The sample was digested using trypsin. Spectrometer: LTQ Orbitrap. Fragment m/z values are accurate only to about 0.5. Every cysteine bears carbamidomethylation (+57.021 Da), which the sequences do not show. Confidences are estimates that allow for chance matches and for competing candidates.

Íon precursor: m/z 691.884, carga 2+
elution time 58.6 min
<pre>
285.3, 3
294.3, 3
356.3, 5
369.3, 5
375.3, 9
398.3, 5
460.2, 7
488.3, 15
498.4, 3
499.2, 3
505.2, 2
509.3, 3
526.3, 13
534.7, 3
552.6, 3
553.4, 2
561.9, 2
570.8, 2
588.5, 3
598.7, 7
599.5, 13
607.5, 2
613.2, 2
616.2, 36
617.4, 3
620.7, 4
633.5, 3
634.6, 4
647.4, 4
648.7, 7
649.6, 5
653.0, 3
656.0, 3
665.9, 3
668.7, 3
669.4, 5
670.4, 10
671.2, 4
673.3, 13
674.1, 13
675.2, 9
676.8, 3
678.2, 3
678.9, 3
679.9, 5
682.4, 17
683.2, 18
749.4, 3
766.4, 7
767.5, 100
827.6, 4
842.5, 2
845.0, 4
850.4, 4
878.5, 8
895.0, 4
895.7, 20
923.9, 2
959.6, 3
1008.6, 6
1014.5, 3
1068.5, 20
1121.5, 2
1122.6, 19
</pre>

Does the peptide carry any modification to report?
Affirmative: a heavy SILAC label on K12.

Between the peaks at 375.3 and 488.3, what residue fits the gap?
Here the gap is 113.0, a match for leucine or isoleucine (L/I) with its residue mass of 113.1.

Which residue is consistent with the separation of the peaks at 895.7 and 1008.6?
The match is leucine or isoleucine (L/I): gap 112.9, residue mass 113.1.

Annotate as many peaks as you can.
369.3 (y3), 670.4 (y6), 767.5 (y7), 895.7 (y8), 1008.6 (y9), 1122.6 (y10), 375.3 (b3), 488.3 (b4), 616.2 (b5), 1014.5 (b9), 749.4 (y7-H2O), 878.5 (y8-NH3), 599.5 (b5-NH3), 588.5 (a5), 683.2 (p-H2O++), 617.4 (b5 13C), 671.2 (y6 13C)

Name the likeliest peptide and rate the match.
FINLQPSTLTDK[Label:13C(6)]
Confidence: 0.99

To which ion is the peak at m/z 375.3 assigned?
The signal at m/z 375.3 corresponds to b3, namely the first 3 residues (FIN), charge 1+.